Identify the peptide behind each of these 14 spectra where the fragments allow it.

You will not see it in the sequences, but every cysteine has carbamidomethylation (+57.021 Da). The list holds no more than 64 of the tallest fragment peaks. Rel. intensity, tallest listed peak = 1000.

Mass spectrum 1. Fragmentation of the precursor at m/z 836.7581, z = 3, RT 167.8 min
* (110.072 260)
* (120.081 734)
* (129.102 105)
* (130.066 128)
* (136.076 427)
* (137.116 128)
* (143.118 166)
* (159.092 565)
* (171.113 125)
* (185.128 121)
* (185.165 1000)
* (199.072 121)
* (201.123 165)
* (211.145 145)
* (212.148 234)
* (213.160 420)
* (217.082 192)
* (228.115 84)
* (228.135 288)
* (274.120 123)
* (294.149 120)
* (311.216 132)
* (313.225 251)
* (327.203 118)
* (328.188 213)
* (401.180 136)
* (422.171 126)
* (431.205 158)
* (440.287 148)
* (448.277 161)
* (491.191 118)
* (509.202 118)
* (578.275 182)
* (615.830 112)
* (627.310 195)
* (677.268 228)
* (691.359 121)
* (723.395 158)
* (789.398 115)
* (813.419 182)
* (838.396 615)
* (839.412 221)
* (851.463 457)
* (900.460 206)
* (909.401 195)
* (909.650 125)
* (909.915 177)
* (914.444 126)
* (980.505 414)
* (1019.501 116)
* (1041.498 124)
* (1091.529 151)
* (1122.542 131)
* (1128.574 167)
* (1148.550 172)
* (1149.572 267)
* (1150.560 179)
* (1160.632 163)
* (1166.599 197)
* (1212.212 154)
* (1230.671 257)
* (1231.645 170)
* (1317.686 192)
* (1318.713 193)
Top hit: VLDTSESVTMQSPTDILLFHM(ox)K [90%]
Neutral mass: 2507.252 Da
Fragment ions: y2 (294.149); y3 (431.205); y4 (578.275); y5 (691.359); y10 (1230.671); y10^2+ (615.830); y11 (1317.686); y14^2+ (839.412); y20^2+ (1148.550); b2 (213.160); b3 (328.188); y1-H2O (129.102); b9-H2O (914.444); a2 (185.165); immonium H (110.072); immonium F (120.081)

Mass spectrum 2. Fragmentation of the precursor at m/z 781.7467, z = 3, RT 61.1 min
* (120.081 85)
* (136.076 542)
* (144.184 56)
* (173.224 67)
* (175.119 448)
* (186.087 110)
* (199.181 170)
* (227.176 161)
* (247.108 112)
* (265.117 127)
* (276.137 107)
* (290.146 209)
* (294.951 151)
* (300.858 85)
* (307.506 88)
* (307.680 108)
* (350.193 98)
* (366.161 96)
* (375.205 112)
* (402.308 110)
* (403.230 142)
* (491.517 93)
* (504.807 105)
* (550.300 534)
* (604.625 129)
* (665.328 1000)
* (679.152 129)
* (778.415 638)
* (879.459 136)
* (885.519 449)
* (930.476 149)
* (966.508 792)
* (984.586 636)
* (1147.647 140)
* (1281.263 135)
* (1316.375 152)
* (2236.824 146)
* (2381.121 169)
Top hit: LLGQVFQVVYTESTIDFLDR [99%]
Neutral mass: 2342.218 Da
Fragment ions: y1 (175.119); y2 (290.146); y3 (403.230); y4 (550.300); y5 (665.328); y6 (778.415); y7 (879.459); b2 (227.176); b8 (885.519); b9 (984.586); b10 (1147.647); a2 (199.181); int GQ (186.087); int YT-H2O (247.108); int YT (265.117); int FQ (276.137); int QVF (375.205); immonium F (120.081); immonium Y (136.076)

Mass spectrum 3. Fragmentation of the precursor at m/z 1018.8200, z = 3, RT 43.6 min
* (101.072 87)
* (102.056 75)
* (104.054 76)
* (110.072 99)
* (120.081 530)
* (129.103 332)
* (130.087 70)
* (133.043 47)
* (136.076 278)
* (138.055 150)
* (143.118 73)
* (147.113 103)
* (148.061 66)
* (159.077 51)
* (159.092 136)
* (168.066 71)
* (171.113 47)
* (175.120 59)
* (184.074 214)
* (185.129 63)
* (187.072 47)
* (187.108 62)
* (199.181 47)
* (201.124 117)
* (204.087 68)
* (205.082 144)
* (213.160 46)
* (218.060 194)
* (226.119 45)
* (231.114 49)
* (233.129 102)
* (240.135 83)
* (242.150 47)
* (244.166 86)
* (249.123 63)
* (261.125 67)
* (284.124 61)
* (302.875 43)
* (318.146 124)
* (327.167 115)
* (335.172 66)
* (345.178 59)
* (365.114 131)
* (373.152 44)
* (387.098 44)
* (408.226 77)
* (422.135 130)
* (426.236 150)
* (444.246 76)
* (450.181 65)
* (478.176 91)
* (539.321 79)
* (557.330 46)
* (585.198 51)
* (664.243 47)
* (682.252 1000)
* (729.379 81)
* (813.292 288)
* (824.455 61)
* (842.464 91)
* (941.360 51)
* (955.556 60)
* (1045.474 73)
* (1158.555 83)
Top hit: ASVSVLGDILGSAMQNTQNLLQMPYGCGE picked at isotope +1 [55%] or ASVSVLGDILGSAMQNTQN(deam)LLQMPYGCGE [10%] or ASVSVLGDILGSAMQN(deam)TQNLLQMPYGCGE [10%] or ASVSVLGDILGSAMQNTQ(deam)NLLQMPYGCGE [5%]
Neutral mass: 3053.438 Da (M+1 peak)
Fragment ions, assuming the first: y1 (148.061); y2 (205.082); y3 (365.114); y4 (422.135); y5 (585.198); y6 (682.252); y7 (813.292); y8 (941.360); b2 (159.077); b4 (345.178); b5 (444.246); b6 (557.330); b8 (729.379); b9 (842.464); b10 (955.556); y2-H2O (187.072); y6-H2O (664.243); b3-H2O (240.135); b4-H2O (327.167); b5-H2O (426.236); b6-H2O (539.321); b9-H2O (824.455); int LG-CO (143.118); int LG (171.113); int SV (187.108); int VL (213.160); int GC (218.060); int PY-CO (233.129); int LQ (242.150); int PY (261.125); int PYG (318.146); int PYGC (478.176); immonium Q (101.072); immonium E (102.056); immonium M (104.054); immonium C(cam) (133.043); immonium Y (136.076)

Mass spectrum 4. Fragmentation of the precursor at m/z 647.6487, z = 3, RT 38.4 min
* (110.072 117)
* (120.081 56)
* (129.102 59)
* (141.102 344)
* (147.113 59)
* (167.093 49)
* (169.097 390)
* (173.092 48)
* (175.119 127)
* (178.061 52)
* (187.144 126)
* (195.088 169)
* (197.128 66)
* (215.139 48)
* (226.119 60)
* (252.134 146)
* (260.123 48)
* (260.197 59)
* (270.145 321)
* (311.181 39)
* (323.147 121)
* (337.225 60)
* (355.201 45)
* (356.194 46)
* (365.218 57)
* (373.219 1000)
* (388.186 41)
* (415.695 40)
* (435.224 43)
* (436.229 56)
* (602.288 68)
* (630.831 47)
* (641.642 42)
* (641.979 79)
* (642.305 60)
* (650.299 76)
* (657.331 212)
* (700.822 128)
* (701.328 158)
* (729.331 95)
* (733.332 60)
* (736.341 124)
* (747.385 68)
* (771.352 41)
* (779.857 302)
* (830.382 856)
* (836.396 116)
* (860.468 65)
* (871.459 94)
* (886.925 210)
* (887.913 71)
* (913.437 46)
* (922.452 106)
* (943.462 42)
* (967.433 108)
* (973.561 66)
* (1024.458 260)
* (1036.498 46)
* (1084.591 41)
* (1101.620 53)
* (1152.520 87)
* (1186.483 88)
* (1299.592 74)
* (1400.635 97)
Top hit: PATLSATFQGHPMNDPTR [99%]
Neutral mass: 1939.924 Da
Fragment ions: y1 (175.119); y3 (373.219); y5 (602.288); y6 (733.332); y7 (830.382); y7^2+ (415.695); y8 (967.433); y9 (1024.458); y10 (1152.520); y11 (1299.592); y11^2+ (650.299); y12 (1400.635); y12^2+ (700.822); y13^2+ (736.341); y14^2+ (779.857); y15^2+ (836.396); y16^2+ (886.925); b2 (169.097); b3 (270.145); y3-NH3 (356.194); y17-H2O^2+ (913.437); b3-H2O (252.134); b4-H2O (365.218); a2 (141.102); prec-H2O^3+ (641.642); int GH-CO (167.093); int AT (173.092); int TL-CO (187.144); int GH (195.088); int TL-H2O (197.128); int TL (215.139); int SAT (260.123); int QGH (323.147); immonium H (110.072); immonium F (120.081); prec-H2O^3+ isotope (641.979); y12^2+ isotope (701.328)

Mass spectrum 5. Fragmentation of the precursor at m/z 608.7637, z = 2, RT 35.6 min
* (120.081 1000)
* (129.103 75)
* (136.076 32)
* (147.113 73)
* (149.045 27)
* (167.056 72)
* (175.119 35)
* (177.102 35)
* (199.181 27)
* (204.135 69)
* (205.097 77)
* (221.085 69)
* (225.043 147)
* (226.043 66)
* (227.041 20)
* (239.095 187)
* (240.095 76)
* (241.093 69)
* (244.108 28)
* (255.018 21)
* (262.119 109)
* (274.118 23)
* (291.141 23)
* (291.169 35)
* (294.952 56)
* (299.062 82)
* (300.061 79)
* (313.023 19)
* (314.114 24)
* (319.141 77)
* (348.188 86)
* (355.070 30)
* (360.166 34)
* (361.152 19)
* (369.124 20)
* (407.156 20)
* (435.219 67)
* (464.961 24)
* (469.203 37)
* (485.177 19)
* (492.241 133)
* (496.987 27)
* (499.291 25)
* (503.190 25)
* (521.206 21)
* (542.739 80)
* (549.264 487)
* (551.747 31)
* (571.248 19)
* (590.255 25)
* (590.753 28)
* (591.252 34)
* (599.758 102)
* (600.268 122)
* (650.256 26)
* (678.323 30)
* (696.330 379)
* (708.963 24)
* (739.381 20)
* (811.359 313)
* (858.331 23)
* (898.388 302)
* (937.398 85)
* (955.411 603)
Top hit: GGFGSDFGGSGSGK [99%]
Neutral mass: 1215.513 Da
Fragment ions: y1 (147.113); y2 (204.135); y3 (291.169); y4 (348.188); y5 (435.219); y6 (492.241); y7 (549.264); y8 (696.330); y9 (811.359); y10 (898.388); y11 (955.411); y12^2+ (551.747); b3 (262.119); b4 (319.141); b6 (521.206); y1-H2O (129.103); y8-H2O (678.323); y11-H2O (937.398); y11-H2O^2+ (469.203); y12-H2O^2+ (542.739); y13-H2O^2+ (571.248); b3-H2O (244.108); b6-H2O (503.190); b7-H2O (650.256); prec-H2O^2+ (599.758); int GF-CO (177.102); int GF (205.097); int FGSD (407.156); immonium F (120.081)

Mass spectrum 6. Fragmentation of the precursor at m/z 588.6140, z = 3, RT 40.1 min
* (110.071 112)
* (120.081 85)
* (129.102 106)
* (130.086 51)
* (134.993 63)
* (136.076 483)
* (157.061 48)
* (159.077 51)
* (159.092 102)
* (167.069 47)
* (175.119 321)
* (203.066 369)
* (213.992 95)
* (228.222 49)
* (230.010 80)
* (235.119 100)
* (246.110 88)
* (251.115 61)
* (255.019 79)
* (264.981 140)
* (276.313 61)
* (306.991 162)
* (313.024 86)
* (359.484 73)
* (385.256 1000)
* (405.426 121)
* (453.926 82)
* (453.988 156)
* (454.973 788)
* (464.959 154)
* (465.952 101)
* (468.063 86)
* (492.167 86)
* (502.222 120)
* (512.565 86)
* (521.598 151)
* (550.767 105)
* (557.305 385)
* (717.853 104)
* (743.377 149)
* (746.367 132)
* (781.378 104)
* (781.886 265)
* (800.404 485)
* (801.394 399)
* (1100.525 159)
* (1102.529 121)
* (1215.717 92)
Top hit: SDAGPHVHYGWGDPIR [90%]
Neutral mass: 1762.820 Da
Fragment ions: y1 (175.119); y3 (385.256); y5 (557.305); y6 (743.377); y7 (800.404); y9 (1100.525); y9^2+ (550.767); b2 (203.066); b10-H2O^2+ (502.222); a3 (246.110); int PH (235.119); immonium H (110.071); immonium Y (136.076); immonium W (159.092)

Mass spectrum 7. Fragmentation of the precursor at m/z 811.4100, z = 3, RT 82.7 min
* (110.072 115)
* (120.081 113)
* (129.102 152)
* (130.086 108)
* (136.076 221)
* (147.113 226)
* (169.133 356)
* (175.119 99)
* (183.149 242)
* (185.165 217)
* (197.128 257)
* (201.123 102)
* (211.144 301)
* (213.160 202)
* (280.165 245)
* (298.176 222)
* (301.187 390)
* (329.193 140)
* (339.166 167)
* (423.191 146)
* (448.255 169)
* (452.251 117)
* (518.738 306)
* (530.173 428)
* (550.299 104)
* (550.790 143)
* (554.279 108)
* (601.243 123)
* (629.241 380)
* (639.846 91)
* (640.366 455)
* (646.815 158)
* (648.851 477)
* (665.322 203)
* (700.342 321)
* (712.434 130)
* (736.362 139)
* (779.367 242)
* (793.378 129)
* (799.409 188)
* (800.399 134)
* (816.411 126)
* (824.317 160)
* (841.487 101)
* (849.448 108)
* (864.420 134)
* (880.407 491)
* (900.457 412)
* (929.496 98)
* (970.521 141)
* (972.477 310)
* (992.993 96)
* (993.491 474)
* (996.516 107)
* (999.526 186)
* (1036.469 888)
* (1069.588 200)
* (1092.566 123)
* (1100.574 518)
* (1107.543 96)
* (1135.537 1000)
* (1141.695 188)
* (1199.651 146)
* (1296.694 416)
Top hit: VLEAHDAQGDVPVTVTVHDFPGK picked at isotope +1 [90%]
Neutral mass: 2431.208 Da (M+1 peak)
Fragment ions: y1 (147.113); y3 (301.187); y4 (448.255); y6 (700.342); y7 (799.409); y8 (900.457); y9 (999.526); y10 (1100.574); y10^2+ (550.790); y11 (1199.651); y12 (1296.694); y12^2+ (648.851); b2 (213.160); b5 (550.299); b6 (665.322); b7 (736.362); b8 (864.420); b10 (1036.469); b10^2+ (518.738); b11 (1135.537); y1-H2O (129.102); y1-NH3 (130.086); y12-H2O^2+ (639.846); a2 (185.165); a11 (1107.543); int VP-CO (169.133); int VP (197.128); int VT (201.123); int PVT-H2O (280.165); int PVT (298.176); immonium H (110.072); immonium F (120.081)

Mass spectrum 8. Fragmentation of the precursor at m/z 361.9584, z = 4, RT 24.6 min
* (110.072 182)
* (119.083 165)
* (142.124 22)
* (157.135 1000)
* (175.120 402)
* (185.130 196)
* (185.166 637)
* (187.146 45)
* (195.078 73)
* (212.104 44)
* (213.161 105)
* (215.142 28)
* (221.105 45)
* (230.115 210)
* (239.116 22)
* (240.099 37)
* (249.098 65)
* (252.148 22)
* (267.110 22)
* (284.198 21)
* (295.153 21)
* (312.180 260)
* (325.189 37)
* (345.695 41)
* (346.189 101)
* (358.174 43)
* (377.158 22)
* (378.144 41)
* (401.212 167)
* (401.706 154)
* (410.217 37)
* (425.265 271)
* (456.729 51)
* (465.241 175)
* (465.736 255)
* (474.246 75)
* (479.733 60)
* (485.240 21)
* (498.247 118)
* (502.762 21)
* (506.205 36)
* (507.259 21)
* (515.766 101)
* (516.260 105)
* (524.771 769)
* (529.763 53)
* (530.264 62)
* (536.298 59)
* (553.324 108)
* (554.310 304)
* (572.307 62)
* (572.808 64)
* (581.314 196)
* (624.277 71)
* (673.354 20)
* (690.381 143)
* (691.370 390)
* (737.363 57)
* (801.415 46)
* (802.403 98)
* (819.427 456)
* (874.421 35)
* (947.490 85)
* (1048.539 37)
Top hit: AIVITQQHQ(deam)IHR [55%] or AIVITQQ(deam)HQIHR [40%]
The doubt is over which residue is modified.
Neutral mass: 1443.804 Da
Fragment ions, assuming the first: y1 (175.120); y2 (312.180); y3 (425.265); y4 (554.310); y5 (691.370); y5^2+ (346.189); y6 (819.427); y6^2+ (410.217); y7 (947.490); y7^2+ (474.246); y8 (1048.539); y8^2+ (524.771); y9^2+ (581.314); b2 (185.130); b3 (284.198); y2-NH3 (295.153); y4-H2O (536.298); y6-NH3 (802.403); y6-NH3^2+ (401.706); y7-NH3^2+ (465.736); y8-H2O^2+ (515.766); y8-NH3^2+ (516.260); y9-H2O^2+ (572.307); a2 (157.135); int IV-CO (185.166); int IT-CO (187.146); int TQ-H2O (212.104); int IV (213.161); int IT (215.142); int TQ (230.115); int HQ(deam)-CO (239.116); int HQ(deam) (267.110); int TQQ (358.174); immonium H (110.072); y9-H2O^2+ isotope (572.808)

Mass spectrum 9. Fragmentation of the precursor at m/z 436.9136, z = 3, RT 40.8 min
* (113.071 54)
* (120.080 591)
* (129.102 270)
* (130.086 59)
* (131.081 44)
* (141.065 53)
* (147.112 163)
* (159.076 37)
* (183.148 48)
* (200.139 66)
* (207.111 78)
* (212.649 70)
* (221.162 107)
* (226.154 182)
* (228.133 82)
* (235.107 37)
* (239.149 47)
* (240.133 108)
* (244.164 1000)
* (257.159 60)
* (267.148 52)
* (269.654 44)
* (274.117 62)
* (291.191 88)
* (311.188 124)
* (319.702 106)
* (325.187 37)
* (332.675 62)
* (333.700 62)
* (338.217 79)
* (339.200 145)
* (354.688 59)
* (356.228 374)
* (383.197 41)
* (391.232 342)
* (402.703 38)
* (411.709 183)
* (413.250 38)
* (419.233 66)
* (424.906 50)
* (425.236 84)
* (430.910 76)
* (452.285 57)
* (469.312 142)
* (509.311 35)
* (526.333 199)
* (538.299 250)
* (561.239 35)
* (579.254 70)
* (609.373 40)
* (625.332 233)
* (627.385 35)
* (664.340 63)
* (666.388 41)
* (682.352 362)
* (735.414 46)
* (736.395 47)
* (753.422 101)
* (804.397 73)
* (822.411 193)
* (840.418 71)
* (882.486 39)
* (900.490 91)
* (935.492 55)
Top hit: KQVIGTGSFFPK [99%]
Neutral mass: 1307.719 Da
Fragment ions: y1 (147.112); y2 (244.164); y3 (391.232); y4 (538.299); y4^2+ (269.654); y5 (625.332); y6 (682.352); y8 (840.418); b2 (257.159); b3 (356.228); b4 (469.312); b5 (526.333); b6 (627.385); y1-H2O (129.102); y1-NH3 (130.086); y6-H2O (664.340); y6-H2O^2+ (332.675); y7-H2O^2+ (383.197); y8-H2O (822.411); y8-H2O^2+ (411.709); y9-H2O (935.492); b2-H2O (239.149); b2-NH3 (240.133); b2-H2O^2+ (120.080); b3-H2O (338.217); b3-NH3 (339.200); b4-NH3 (452.285); b4-H2O^2+ (226.154); b5-NH3 (509.311); b6-H2O (609.373); b7-H2O (666.388); b7-H2O^2+ (333.700); b8-H2O (753.422); b9-H2O (900.490); prec-H2O^3+ (430.910); int GT-CO (131.081); int GT-H2O (141.065); int GT (159.076); int QV-CO (200.139); int SF-CO (207.111); int QV (228.133); int SF (235.107)

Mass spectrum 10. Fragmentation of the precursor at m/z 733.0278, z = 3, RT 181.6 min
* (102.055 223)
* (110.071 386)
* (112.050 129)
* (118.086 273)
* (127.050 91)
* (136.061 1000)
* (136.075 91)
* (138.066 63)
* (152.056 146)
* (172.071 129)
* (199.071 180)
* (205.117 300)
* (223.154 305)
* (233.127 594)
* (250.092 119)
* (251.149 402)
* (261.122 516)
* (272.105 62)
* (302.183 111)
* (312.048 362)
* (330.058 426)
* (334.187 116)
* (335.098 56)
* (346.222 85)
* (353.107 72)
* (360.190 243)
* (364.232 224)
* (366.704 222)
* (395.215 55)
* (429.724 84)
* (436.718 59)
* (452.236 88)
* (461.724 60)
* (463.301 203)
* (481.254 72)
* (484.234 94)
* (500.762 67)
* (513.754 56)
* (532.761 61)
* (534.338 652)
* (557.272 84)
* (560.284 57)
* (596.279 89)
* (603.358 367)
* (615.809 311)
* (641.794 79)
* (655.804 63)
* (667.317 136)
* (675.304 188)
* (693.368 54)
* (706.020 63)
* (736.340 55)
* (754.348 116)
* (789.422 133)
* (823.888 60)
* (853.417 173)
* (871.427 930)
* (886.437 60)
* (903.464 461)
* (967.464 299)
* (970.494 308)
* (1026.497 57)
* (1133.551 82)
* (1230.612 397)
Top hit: HIIVACEGSPYVPVHFDASV [99%]
Neutral mass: 2196.062 Da
Fragment ions: y1 (118.086); y2 (205.117); y6 (675.304); y8 (871.427); y9 (970.494); y10 (1133.551); y11 (1230.612); y11^2+ (615.809); b2 (251.149); b3 (364.232); b4 (463.301); b5 (534.338); b9 (967.464); b9^2+ (484.234); b10^2+ (532.761); y8-H2O (853.417); b3-H2O (346.222); a2 (223.154); int PY-CO (233.127); int PY (261.122); int PVH (334.187); int PYV (360.190); int PVHF (481.254); int PVHFD (596.279); int PVHFDA (667.317); int PYVPVH (693.368); immonium E (102.055); immonium H (110.071); immonium Y (136.075)

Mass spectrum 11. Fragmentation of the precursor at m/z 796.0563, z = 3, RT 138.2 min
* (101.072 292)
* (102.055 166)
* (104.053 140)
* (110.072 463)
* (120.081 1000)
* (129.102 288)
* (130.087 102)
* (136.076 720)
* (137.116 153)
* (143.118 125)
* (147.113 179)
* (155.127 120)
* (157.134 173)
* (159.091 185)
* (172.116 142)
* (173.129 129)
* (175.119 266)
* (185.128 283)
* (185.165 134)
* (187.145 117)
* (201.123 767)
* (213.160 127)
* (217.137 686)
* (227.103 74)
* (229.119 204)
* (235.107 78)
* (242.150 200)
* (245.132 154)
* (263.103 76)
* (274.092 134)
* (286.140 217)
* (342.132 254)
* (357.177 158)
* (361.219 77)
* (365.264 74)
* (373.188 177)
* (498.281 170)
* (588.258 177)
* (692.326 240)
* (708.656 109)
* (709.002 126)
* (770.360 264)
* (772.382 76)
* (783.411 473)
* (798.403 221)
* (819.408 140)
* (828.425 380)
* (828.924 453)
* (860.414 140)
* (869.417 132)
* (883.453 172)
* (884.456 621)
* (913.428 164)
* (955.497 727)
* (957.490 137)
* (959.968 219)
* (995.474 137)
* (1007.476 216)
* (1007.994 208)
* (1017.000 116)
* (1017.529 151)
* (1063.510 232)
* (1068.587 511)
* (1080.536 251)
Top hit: MLQNDEPEDFVIATGEVHSVR [99%]
Neutral mass: 2385.147 Da
Fragment ions: y1 (175.119); y3 (361.219); y4 (498.281); y7 (783.411); y8 (884.456); y9 (955.497); y10 (1068.587); y15^2+ (828.425); y18^2+ (1007.476); b2 (245.132); b3 (373.188); y15-H2O^2+ (819.408); a2 (217.137); int GEV (286.140); int DEP (342.132); immonium Q (101.072); immonium E (102.055); immonium M (104.053); immonium H (110.072); immonium F (120.081); y15^2+ isotope (828.924)

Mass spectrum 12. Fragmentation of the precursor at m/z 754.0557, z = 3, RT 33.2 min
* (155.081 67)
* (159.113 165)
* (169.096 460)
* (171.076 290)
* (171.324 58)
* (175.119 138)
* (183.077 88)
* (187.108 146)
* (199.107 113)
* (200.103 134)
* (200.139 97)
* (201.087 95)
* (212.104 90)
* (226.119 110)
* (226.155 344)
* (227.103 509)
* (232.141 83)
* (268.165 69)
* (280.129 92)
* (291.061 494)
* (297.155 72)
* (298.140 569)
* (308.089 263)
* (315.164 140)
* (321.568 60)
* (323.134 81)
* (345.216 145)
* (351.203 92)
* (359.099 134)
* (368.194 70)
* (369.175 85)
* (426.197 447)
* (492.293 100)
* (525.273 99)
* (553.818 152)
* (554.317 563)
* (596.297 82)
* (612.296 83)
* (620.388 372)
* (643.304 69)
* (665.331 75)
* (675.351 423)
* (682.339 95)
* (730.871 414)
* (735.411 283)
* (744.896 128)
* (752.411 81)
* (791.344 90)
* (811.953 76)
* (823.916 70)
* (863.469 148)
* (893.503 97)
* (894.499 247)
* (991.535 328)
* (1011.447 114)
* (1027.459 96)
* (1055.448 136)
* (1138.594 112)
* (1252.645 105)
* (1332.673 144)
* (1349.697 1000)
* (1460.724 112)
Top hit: APEAQVSVQPNFQQDKFLGR picked at isotope +1 [90%]
Neutral mass: 2259.145 Da (M+1 peak)
Fragment ions: y1 (175.119); y2 (232.141); y4 (492.293); y5 (620.388); y6 (735.411); y7 (863.469); y8 (991.535); y9 (1138.594); y10 (1252.645); y11 (1349.697); y11^2+ (675.351); b2 (169.096); b3 (298.140); b4 (369.175); y11-NH3 (1332.673); y12-NH3 (1460.724); y12-NH3^2+ (730.871); y14-NH3^2+ (823.916); b3-H2O (280.129); b7-H2O (665.331); int VS-CO (159.113); int EA-H2O (183.077); int VS (187.108); int PE-CO (199.107); int AQ (200.103); int EA (201.087); int PN (212.104); int QP (226.119); int PE (227.103); int QVS-H2O (297.155); int QVS (315.164); int PEAQ (426.197); int PEAQVS (612.296)

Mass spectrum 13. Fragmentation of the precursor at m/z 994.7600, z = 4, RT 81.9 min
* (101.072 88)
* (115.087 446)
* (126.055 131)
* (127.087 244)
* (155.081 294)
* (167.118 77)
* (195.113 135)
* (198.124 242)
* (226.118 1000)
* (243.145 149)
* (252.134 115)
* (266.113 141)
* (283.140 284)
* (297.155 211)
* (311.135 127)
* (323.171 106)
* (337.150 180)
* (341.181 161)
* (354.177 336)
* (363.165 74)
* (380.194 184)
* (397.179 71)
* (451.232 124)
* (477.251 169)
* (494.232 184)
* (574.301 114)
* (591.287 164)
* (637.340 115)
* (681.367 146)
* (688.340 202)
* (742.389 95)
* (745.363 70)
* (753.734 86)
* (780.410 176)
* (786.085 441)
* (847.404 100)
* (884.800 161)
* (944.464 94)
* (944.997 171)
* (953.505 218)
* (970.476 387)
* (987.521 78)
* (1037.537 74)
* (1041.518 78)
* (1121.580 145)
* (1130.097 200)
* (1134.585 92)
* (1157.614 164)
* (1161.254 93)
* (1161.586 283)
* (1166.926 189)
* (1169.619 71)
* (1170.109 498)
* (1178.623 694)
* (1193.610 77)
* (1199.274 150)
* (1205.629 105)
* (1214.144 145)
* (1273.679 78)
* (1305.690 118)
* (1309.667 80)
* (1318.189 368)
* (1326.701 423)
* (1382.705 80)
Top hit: PQGPPPPAGGNPQQPQAPPAGQPQGPPRPPQGGRPSRPPQ picked at isotope +1 [75%] or PQGPPPPAGGNPQQ(deam)PQAPPAGQPQGPPRPPQGGRPSRPPQ [5%] or PQGPPPPAGGNPQ(deam)QPQAPPAGQPQGPPRPPQGGRPSRPPQ [5%]
Neutral mass: 3975.011 Da (M+1 peak)
Fragment ions, assuming the first: y3 (341.181); y6 (681.367); y12 (1273.679); y12^2+ (637.340); y18^2+ (953.505); y22^2+ (1130.097); y22^3+ (753.734); y23^2+ (1178.623); y23^3+ (786.085); y24^2+ (1214.144); y26^2+ (1326.701); y26^3+ (884.800); y34^3+ (1134.585); y35^3+ (1166.926); y36^3+ (1199.274); b2 (226.118); b3 (283.140); b4 (380.194); b5 (477.251); b6 (574.301); b8 (742.389); b11 (970.476); y3-H2O (323.171); y18-NH3^2+ (944.997); y20-NH3^2+ (1037.537); y22-NH3^2+ (1121.580); y23-H2O^2+ (1169.619); y23-NH3^2+ (1170.109); y24-NH3^2+ (1205.629); y26-NH3^2+ (1318.189); b3-NH3 (266.113); b4-NH3 (363.165); a2 (198.124); int GP-CO (127.087); int GP (155.081); int PP-CO (167.118); int PP (195.113); int GPP (252.134); int PQA (297.155); int PQQ (354.177); int PQQP (451.232); int PPAGGN (494.232); immonium Q (101.072)

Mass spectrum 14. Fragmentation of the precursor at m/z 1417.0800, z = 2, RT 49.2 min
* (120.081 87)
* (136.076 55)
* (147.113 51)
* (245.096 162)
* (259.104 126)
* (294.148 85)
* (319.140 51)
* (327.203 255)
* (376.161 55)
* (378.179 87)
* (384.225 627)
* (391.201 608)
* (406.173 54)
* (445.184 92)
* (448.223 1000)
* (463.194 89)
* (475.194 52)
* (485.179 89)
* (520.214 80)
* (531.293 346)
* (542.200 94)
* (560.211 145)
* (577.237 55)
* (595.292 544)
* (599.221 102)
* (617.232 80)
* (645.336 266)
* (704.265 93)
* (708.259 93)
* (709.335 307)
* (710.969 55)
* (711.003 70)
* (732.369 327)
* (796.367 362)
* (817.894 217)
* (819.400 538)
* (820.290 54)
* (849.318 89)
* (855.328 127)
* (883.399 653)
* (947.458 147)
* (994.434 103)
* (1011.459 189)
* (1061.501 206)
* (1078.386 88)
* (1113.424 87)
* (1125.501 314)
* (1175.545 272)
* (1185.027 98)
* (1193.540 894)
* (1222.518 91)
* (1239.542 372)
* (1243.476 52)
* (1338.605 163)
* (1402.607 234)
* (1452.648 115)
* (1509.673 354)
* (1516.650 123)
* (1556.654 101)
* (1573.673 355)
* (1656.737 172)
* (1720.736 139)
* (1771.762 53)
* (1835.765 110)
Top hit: GSNFGGGGSYNDFGNYNNQSSNFGPM(ox)K [99%]
Neutral mass: 2832.145 Da
Fragment ions: y1 (147.113); y2 (294.148); y3 (391.201); y4 (448.223); y5 (595.292); y6 (709.335); y7 (796.367); y8 (883.399); y9 (1011.459); y10 (1125.501); y11 (1239.542); y12 (1402.607); y13 (1516.650); y14 (1573.673); y15 (1720.736); y16 (1835.765); b3 (259.104); b4 (406.173); b5 (463.194); b6 (520.214); b7 (577.237); b12 (1113.424); y3-CH4SO (327.203); y4-CH4SO (384.225); y5-CH4SO (531.293); y6-CH4SO (645.336); y7-CH4SO (732.369); y8-CH4SO (819.400); y9-CH4SO (947.458); y9-NH3 (994.434); y10-CH4SO (1061.501); y11-CH4SO (1175.545); y11-NH3 (1222.518); y12-CH4SO (1338.605); y13-CH4SO (1452.648); y14-CH4SO (1509.673); y14-NH3 (1556.654); y15-CH4SO (1656.737); y16-CH4SO (1771.762); b5-H2O (445.184); b7-NH3 (560.211); b8-NH3 (617.232); b9-NH3 (704.265); b13-NH3 (1243.476); a4 (378.179); int PM(ox) (245.096); int NFG (319.140); int NFGG (376.161); immonium F (120.081); immonium Y (136.076)

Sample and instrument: Species of origin: Homo sapiens. Fragmented using HCD.